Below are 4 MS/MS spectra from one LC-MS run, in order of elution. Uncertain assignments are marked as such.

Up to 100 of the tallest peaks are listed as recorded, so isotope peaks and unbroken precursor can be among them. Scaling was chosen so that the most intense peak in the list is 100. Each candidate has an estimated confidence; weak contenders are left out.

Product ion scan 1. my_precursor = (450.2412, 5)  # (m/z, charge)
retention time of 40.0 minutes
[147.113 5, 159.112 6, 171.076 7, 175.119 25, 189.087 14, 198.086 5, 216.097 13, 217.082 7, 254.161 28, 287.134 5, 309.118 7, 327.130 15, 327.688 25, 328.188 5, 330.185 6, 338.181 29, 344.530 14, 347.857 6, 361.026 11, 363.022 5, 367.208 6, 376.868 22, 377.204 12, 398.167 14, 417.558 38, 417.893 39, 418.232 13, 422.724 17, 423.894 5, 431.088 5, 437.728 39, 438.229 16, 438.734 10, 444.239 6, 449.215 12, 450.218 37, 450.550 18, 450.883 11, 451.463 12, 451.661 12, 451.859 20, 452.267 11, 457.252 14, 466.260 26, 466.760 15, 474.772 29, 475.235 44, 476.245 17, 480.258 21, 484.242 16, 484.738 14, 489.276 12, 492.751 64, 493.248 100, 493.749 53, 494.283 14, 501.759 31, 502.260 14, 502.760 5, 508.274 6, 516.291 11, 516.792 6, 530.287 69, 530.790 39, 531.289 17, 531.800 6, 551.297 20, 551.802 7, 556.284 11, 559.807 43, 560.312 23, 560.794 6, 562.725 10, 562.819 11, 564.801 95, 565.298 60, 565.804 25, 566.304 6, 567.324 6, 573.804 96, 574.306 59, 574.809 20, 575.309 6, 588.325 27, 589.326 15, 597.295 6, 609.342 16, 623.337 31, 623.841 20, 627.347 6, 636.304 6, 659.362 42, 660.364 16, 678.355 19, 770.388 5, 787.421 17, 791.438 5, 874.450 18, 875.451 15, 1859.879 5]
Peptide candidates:
  PRPEPRPTQSVQSQALHYR, very strong
Modified residues: none
Monoisotopic mass: 2246.1668 Da
Precursor mass error: +1.2 ppm
Share of listed intensity explained: 63%
Protein: Serine/threonine-protein kinase TAO3 (TAOK3, Q9H2K8)
Stretches of unproven order: P1-R2, P3-E4, P5-R6, P7-T8, L16-H17
Fragment annotation: 175.119 -> y1, 198.086 -> int QS-H2O, 216.097 -> int QS, 254.161 -> b2, 287.134 -> int SQA, 330.185 -> y5++, 338.181 -> y2, 367.208 -> b6++, 437.728 -> y7++, 438.229 -> y7++ isotope, 438.734 -> y7++ 2nd isotope, 457.252 -> b8-H2O++, 466.260 -> b8++, 466.760 -> b8++ isotope, 480.258 -> b4, 492.751 -> y8-H2O++, 493.248 -> y8-NH3++, 493.749 -> y8-NH3++ isotope, 501.759 -> y8++, 502.260 -> y8++ isotope, 502.760 -> y8++ 2nd isotope, 530.287 -> b9++, 530.790 -> b9++ isotope, 531.289 -> b9++ 2nd isotope, 551.297 -> y9++, 551.802 -> y9++ isotope, 564.801 -> b10-H2O++, 565.298 -> b10-H2O++ isotope, 565.804 -> b10-H2O++ 2nd isotope, 566.304 -> b10-H2O++ 3rd isotope, 573.804 -> b10++, 574.306 -> b10++ isotope, 574.809 -> b10++ 2nd isotope, 575.309 -> b10++ 3rd isotope, 588.325 -> y4, 589.326 -> y4 isotope, 623.337 -> b11++, 623.841 -> b11++ isotope, 659.362 -> y5, 660.364 -> y5 isotope, 678.355 -> b12-H2O++, 770.388 -> y6-NH3, 787.421 -> y6, 874.450 -> y7, 875.451 -> y7 isotope

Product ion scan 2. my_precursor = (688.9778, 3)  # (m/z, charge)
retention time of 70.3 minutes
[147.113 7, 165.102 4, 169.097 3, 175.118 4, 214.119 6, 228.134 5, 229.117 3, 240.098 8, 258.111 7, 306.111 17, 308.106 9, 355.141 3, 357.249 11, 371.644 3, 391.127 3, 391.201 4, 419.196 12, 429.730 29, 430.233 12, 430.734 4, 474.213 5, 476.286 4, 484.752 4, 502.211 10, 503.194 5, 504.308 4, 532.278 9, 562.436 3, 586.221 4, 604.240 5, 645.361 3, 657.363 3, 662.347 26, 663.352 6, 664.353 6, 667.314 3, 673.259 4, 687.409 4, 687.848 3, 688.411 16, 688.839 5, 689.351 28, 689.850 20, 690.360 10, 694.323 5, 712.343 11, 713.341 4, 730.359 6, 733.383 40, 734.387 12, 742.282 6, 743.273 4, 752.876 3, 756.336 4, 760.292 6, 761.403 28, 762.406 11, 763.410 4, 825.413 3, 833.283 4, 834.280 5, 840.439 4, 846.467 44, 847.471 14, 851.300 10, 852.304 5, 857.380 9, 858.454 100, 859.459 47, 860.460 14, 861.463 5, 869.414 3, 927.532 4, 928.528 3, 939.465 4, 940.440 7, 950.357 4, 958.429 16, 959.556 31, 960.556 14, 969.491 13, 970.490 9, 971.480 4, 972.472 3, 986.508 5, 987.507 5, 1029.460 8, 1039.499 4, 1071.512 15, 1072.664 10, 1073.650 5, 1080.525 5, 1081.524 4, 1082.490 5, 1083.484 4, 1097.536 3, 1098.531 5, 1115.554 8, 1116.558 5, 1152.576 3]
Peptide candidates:
  VNC(cam)ETSC(cam)VQ(deam)QPPC(cam)FPLK, weak
  VNC(cam)ETSC(cam)VQQ(deam)PPC(cam)FPLK, weak
Protein: Myeloperoxidase (MPO, P05164)
Fragment annotation for the first candidate: 147.113 -> y1, 214.119 -> b2, 355.141 -> int PPC(cam), 357.249 -> y3, 391.127 -> int C(cam)ET, 429.730 -> y7++, 430.233 -> y7++ isotope, 430.734 -> y7++ 2nd isotope, 502.211 -> int PPC(cam)F, 503.194 -> b4, 604.240 -> b5, 664.353 -> y5, 673.259 -> b6-H2O, 761.403 -> y6, 762.406 -> y6 isotope, 763.410 -> y6 2nd isotope, 833.283 -> b7-H2O, 834.280 -> b7-NH3, 851.300 -> b7, 852.304 -> b7 isotope, 858.454 -> y7, 859.459 -> y7 isotope, 860.460 -> y7 2nd isotope, 861.463 -> y7 3rd isotope, 969.491 -> y8-NH3, 970.490 -> y8-NH3 isotope, 986.508 -> y8, 987.507 -> y8 isotope, 1098.531 -> y9-NH3, 1115.554 -> y9, 1116.558 -> y9 isotope

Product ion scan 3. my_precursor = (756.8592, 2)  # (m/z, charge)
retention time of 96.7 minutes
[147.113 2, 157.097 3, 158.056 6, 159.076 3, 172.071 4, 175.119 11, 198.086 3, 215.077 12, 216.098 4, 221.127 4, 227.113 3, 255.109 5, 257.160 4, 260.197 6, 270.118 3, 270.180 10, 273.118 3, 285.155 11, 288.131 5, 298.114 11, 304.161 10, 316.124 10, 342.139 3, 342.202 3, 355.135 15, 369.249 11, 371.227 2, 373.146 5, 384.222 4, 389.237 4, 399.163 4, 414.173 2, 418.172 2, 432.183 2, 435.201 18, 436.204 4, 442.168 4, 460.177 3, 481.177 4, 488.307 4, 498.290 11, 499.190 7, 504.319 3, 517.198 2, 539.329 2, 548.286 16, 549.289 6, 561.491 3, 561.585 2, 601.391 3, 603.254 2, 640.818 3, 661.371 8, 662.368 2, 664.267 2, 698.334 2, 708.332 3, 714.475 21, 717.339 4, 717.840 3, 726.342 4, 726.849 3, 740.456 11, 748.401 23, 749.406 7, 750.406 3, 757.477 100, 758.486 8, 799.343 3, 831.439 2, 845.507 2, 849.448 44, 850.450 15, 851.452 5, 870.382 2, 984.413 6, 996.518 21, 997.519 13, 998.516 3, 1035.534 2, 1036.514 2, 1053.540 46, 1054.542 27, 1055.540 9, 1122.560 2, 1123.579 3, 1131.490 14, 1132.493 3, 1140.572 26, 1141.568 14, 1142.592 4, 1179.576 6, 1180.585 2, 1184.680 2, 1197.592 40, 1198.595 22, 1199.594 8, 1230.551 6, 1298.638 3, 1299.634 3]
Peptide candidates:
  (carb)-GGGTGSGFTSLLMER, very strong
Modified residues: carbamylation on the N-terminus
Monoisotopic mass: 1511.7038 Da
Precursor mass error: +0.0 ppm
Share of listed intensity explained: 62%
Stretches of unproven order: G1-G2
Fragment annotation: 158.056 -> b2, 159.076 -> int GT, 175.119 -> y1, 198.086 -> int GGT-H2O, 215.077 -> b3, 216.098 -> int GGT, 273.118 -> int GGTG, 288.131 -> a4, 298.114 -> b4-H2O, 304.161 -> y2, 316.124 -> b4, 355.135 -> b5-H2O, 373.146 -> b5, 418.172 -> y3-NH3, 432.183 -> a6, 435.201 -> y3, 436.204 -> y3 isotope, 442.168 -> b6-H2O, 460.177 -> b6, 499.190 -> b7-H2O, 517.198 -> b7, 548.286 -> y4, 549.289 -> y4 isotope, 640.818 -> y12-H2O++, 661.371 -> y5, 664.267 -> b8, 698.334 -> y14-NH3++, 748.401 -> y6, 749.406 -> y6 isotope, 750.406 -> y6 2nd isotope, 831.439 -> y7-H2O, 849.448 -> y7, 850.450 -> y7 isotope, 851.452 -> y7 2nd isotope, 996.518 -> y8, 997.519 -> y8 isotope, 998.516 -> y8 2nd isotope, 1035.534 -> y9-H2O, 1036.514 -> y9-NH3, 1053.540 -> y9, 1054.542 -> y9 isotope, 1055.540 -> y9 2nd isotope, 1122.560 -> y10-H2O, 1140.572 -> y10, 1141.568 -> y10 isotope, 1179.576 -> y11-H2O, 1180.585 -> y11-H2O isotope, 1197.592 -> y11, 1198.595 -> y11 isotope, 1199.594 -> y11 2nd isotope, 1298.638 -> y12, 1299.634 -> y12 isotope

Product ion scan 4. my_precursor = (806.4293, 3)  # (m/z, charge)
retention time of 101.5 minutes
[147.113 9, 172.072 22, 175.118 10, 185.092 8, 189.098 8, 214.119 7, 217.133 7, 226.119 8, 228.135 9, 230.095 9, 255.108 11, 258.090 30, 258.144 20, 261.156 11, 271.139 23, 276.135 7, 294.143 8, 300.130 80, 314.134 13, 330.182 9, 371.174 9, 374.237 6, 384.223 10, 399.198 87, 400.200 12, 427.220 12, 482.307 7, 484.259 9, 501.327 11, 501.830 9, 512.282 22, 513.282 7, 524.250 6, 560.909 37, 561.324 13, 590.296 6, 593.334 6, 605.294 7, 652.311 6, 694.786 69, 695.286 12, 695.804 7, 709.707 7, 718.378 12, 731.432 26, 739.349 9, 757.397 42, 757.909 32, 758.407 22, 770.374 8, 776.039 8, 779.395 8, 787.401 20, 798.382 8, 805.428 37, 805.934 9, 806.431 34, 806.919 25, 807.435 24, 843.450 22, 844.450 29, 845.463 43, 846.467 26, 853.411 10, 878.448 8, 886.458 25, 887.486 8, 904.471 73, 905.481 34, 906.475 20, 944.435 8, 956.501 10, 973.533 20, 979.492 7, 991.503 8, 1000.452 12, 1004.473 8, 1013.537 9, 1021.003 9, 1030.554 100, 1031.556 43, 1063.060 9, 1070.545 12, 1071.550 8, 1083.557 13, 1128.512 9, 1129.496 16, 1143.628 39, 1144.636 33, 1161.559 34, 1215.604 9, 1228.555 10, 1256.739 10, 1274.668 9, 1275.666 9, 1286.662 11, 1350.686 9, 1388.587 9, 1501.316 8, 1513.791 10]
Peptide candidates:
  KDDVFLSVPC(cam)ILGQNGISDLVK, very strong
Modified residues: carbamidomethylation on C10
Monoisotopic mass: 2416.2672 Da
Precursor mass error: -0.5 ppm
Share of listed intensity explained: 46%
Protein: L-lactate dehydrogenase A chain (LDHA, P00338)
Stretches of unproven order: K1-F5, S7-V8, P9-C10, G16-I17, S18-V21
Fragment annotation: 147.113 -> y1, 226.119 -> b2-H2O, 258.144 -> int GIS, 294.143 -> b5-H2O++, 300.130 -> int GQN, 371.174 -> int PC(cam)I, 484.259 -> int PC(cam)IL, 561.324 -> y5, 605.294 -> b5, 718.378 -> b6, 731.432 -> y7, 757.397 -> y14++, 787.401 -> b7-H2O, 806.431 -> precursor+++, 845.463 -> y8, 846.467 -> y8 isotope, 886.458 -> b8-H2O, 904.471 -> b8, 905.481 -> b8 isotope, 956.501 -> y9-NH3, 973.533 -> y9, 1013.537 -> y10-NH3, 1021.003 -> b19-H2O++, 1030.554 -> y10, 1031.556 -> y10 isotope, 1143.628 -> y11, 1144.636 -> y11 isotope, 1161.559 -> b10, 1256.739 -> y12, 1274.668 -> b11, 1275.666 -> b11 isotope, 1513.791 -> y14

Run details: This sample is of Homo sapiens origin. Fragmentation mode: HCD.